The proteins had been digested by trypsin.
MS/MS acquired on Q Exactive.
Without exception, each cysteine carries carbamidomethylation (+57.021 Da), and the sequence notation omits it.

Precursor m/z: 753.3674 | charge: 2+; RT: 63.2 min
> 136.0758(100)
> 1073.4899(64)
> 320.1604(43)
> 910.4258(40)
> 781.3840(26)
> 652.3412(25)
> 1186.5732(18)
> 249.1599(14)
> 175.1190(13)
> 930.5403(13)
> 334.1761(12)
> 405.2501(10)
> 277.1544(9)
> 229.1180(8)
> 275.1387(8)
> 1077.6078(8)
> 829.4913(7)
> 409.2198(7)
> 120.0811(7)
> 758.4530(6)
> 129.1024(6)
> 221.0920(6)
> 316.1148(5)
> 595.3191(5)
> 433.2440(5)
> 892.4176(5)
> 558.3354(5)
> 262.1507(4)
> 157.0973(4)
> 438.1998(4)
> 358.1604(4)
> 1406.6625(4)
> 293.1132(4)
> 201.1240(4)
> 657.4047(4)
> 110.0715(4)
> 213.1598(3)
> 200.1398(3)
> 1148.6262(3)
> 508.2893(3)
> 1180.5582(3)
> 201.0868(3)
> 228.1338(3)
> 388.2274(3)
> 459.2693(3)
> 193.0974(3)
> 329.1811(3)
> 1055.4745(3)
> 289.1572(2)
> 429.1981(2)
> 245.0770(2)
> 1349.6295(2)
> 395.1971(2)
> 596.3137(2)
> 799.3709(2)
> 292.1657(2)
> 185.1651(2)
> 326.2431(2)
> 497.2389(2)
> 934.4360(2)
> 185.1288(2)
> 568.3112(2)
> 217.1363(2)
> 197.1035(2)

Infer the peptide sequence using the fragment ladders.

The precursor ion (m/z 753.3674, charge 2+) has a neutral mass of 1504.720 Da.

For the y series, read from the C-terminus and start from water plus a proton (19.018):
y1 175.1190: +156.1012 = R
y2 262.1507: +87.0317 = S
y3 409.2198: +147.0691 = F
y4 508.2893: +99.0695 = V
y5 595.3191: +87.0298 = S
y6 652.3412: +57.0221 = G
y7 781.3840: +129.0428 = E
y8 910.4258: +129.0418 = E
y9 1073.4899: +163.0641 = Y
y10 1186.5732: +113.0833 = L/I
y11 1349.6295: +163.0563 = Y
y12 1406.6625: +57.0330 = G
The whole peptide (MH+) lies 99.07 above the last y ion, matching V

b-ion series, N-terminus onward, starting at 1.007 (a proton):
b ion 157.0973: +156.0900 = a gap consistent with R, or G + V
b ion 320.1604: +163.0631 = Y
b ion 433.2440: +113.0836 = L/I
b ion 596.3137: +163.0697 = Y

The peptide assignment is VGYLYEEGSVFSR, for which the calculated mass is 1504.720 Da. Telling L from I takes more than these masses.

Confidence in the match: near certain, 99%
Marked peaks:
120.0811 immonium F
129.1024 a2
136.0758 immonium Y
157.0973 b2
175.1190 y1
193.0974 GY-CO internal
221.0920 GY internal
249.1599 YL-CO internal
262.1507 y2
277.1544 YL internal
292.1657 a3
293.1132 YE internal
316.1148 EEG internal
320.1604 b3
334.1761 GYL internal
405.2501 a4
409.2198 y3
433.2440 b4
497.2389 GYLY internal
508.2893 y4
568.3112 a5
595.3191 y5
596.3137 b5
652.3412 y6
781.3840 y7
892.4176 y8-H2O
910.4258 y8
1055.4745 y9-H2O
1073.4899 y9
1186.5732 y10
1349.6295 y11
1406.6625 y12
Apparently also in the isolation window: LDEAFTATVVAVNR (2+), giving b2 229.1180, b3 358.1604, y3 388.2274, b4 429.1981, y4 459.2693, y5 558.3354, y6 657.4047, y7 758.4530, y8 829.4913, y9 930.5403, y10 1077.6078